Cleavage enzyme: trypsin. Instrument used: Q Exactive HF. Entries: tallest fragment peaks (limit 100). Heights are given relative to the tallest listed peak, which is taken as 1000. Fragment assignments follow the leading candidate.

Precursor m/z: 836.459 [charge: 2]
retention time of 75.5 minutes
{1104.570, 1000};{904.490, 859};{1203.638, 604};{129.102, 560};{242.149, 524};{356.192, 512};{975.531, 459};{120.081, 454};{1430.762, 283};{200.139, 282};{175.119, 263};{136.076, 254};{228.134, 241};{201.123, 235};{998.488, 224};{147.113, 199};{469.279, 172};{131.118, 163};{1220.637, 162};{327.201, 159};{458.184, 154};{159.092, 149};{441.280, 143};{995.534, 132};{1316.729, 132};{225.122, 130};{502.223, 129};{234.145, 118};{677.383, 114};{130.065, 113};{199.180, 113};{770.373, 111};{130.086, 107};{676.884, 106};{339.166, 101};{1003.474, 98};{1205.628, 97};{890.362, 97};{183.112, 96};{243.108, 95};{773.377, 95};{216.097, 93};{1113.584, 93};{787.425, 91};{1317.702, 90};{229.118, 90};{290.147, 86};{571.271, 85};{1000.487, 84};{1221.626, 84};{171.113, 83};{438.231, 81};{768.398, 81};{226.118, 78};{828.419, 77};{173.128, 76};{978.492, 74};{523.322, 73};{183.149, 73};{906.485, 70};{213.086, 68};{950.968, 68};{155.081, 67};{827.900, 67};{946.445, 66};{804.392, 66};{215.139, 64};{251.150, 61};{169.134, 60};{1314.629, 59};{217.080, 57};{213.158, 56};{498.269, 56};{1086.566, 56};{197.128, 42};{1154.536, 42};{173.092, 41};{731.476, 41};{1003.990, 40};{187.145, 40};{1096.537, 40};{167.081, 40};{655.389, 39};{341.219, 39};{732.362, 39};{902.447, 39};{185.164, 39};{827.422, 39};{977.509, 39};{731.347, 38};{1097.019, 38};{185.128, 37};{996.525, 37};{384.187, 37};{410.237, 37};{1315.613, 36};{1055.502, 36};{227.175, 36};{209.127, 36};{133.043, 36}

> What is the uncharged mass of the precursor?
1670.903 Da, the result of (m/z minus 1.00728) times 2.

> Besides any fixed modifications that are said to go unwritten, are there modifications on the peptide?
The answer is no.

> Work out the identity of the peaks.
mz,ion
175.119,y1
904.490,y8
975.531,y9
1104.570,y10
1203.638,y11
1316.729,y12
1430.762,y13
242.149,b2
356.192,b3
469.279,b4
1086.566,y10-18
225.122,b2-17
339.166,b3-17
441.280,a4
327.201,internal-NLV

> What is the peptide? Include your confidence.
LQNLVEAPSMISITR - 99%

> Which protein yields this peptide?
Nesprin-1 (A0A7M7IQN9), residues 567 to 581 (shared; other genes: 7).

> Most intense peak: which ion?
m/z 1104.570 is y10: the last 10 residues (EAPSMISITR), charge 1+.

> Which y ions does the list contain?
y1, y8, y9, y10, y11, y12 and y13.